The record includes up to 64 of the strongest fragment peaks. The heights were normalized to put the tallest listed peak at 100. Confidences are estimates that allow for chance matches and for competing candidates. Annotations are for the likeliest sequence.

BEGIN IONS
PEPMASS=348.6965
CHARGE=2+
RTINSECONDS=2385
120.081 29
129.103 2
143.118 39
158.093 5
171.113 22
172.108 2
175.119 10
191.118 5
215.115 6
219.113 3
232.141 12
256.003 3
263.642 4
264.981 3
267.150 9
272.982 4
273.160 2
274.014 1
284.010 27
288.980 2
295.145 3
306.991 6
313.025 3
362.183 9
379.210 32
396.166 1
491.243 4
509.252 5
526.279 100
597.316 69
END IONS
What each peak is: 120.081 [F immonium] | 143.118 [a2] | 158.093 [y1-NH3] | 171.113 [b2] | 175.119 [y1] | 191.118 [internal-AF-CO] | 215.115 [y2-NH3] | 219.113 [internal-AF] | 232.141 [y2] | 263.642 [y4^2] | 267.150 [internal-FF-CO] | 295.145 [internal-FF] | 362.183 [y3-NH3] | 379.210 [y3] | 509.252 [y4-NH3] | 526.279 [y4] | 597.316 [y5]
Candidates:
#1 VAFFGR | confident, 99%
Mods: none; Molecular formula: C34H49N9O7; Share of listed intensity explained: 86%; Cleavages seen: 5 of 5; Observed mass: 695.378 Da; Residues whose order the peaks leave open: none

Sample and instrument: Material from Homo sapiens was analysed. Digestion protease: trypsin. Peptides were fragmented with HCD.